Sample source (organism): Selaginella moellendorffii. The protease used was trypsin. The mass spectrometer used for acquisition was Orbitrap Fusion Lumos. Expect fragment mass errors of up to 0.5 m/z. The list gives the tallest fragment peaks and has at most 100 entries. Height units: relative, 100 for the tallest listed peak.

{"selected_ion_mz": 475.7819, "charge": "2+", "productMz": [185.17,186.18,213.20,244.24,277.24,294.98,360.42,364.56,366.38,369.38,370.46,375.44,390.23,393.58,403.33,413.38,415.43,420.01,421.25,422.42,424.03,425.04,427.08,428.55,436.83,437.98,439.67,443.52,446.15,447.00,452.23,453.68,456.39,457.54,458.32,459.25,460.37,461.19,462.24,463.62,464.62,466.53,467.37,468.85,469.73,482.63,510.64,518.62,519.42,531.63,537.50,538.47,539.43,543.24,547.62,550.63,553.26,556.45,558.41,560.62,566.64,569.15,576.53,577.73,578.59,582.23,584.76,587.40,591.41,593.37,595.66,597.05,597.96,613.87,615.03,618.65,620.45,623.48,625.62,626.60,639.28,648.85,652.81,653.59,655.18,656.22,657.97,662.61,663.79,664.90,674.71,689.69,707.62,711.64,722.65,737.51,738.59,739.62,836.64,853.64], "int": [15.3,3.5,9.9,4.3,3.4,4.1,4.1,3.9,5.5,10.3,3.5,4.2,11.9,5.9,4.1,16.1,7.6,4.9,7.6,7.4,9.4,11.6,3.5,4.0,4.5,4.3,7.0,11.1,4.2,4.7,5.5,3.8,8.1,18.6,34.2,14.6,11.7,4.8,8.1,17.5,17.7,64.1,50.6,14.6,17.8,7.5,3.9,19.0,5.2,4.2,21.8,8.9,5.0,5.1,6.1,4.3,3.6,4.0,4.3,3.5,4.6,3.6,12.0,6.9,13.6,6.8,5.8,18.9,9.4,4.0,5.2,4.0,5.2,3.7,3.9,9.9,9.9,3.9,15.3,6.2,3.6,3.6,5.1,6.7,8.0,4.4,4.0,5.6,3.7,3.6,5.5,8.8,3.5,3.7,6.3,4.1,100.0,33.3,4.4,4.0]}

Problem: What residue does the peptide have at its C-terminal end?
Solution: Lysine (K)

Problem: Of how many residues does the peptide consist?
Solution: Peptide length = 8 residues.

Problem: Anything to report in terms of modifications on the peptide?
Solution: No, none to report.

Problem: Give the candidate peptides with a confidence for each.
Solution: VLLSYLDK (probable)

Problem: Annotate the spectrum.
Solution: a2 185.17, b2 213.20, y3 375.44, b4 413.38, precursor-H2O^2 466.53, b5 576.53, y5 625.62, y5 isotope 626.60, b6 689.69, y6 738.59, y6 isotope 739.62

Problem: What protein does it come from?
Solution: RING-type domain-containing protein (SELMODRAFT_159510, D8SYQ4), residues 1014 to 1021; the same sequence is also encoded elsewhere (other genes: 1).

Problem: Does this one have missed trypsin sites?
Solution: There are none.

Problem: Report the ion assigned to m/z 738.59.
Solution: The peak at m/z 738.59 comes from y6, that is, the last 6 residues (LSYLDK), charge 1+.